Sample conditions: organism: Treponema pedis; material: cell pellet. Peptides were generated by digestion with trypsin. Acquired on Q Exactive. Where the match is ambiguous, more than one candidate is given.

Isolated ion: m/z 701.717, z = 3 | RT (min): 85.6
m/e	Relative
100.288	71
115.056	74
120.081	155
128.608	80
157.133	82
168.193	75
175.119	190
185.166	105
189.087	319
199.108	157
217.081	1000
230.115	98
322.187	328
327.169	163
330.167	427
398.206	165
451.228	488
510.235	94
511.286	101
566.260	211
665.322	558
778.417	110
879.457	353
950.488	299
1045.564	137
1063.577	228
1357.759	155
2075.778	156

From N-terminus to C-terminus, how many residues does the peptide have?
20 amino acid residues.

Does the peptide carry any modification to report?
No modification to report.

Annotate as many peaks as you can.
- Imm-F, 120.081
- y1, 175.119
- a2, 189.087
- int. TP, 199.108
- b2, 217.081
- int. TGA, 230.115
- y2, 322.187
- int. PTGA, 327.169
- b3, 330.167
- int. PTGAA, 398.206
- y3, 451.228
- int. PTGAAI, 511.286
- y4, 566.260
- y5, 665.322
- y6, 778.417
- y7, 879.457
- y8, 950.488
- y9-18, 1045.564
- y9, 1063.577
- y13-18, 1357.759

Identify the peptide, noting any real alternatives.
1. SELVTPTGAAILATIVDEFR, 99%

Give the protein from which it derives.
Putative nickel insertion protein (TPE_0826, S5ZL69, Treponema pedis), residues 251 to 270.

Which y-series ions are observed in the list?
y1, y2, y3, y4, y5, y6, y7, y8 and y9.

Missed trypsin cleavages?
No missed cleavages.

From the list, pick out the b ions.
b2 and b3.